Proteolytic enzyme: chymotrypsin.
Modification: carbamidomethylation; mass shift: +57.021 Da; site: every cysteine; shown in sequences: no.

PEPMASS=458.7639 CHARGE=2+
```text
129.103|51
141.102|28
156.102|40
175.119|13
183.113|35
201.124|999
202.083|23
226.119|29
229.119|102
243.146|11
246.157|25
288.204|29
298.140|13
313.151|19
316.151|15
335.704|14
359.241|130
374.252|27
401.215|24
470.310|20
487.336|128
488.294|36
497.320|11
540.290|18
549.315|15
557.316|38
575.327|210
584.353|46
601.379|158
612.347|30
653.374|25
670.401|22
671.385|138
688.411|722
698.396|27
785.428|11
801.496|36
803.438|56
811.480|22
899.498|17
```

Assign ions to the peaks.
201.124 [a2], 202.083 [SN internal], 229.119 [b2], 243.146 [NK internal], 288.204 [y2], 298.140 [b3-H2O], 316.151 [b3], 335.704 [y6-H2O^2], 359.241 [y3], 401.215 [SNKA internal], 470.310 [y4-NH3], 487.336 [y4], 584.353 [y5-NH3], 601.379 [y5], 670.401 [y6-H2O], 671.385 [y6-NH3], 688.411 [y6], 785.428 [b7], 801.496 [y7]

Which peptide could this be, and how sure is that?
1) DISNKARL - 0.99

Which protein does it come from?
Probable arginine kinase F46H5.3 (F46H5.3, Q10454), residues 364 to 371 (not unique: other genes encoding it, 2).

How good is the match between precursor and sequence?
The m/z should be 458.7642 in theory, so the error is -0.6 ppm.

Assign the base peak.
The peak at m/z 201.124 is the ion a2, which here means the first 2 residues (DI), charge 1+, minus CO.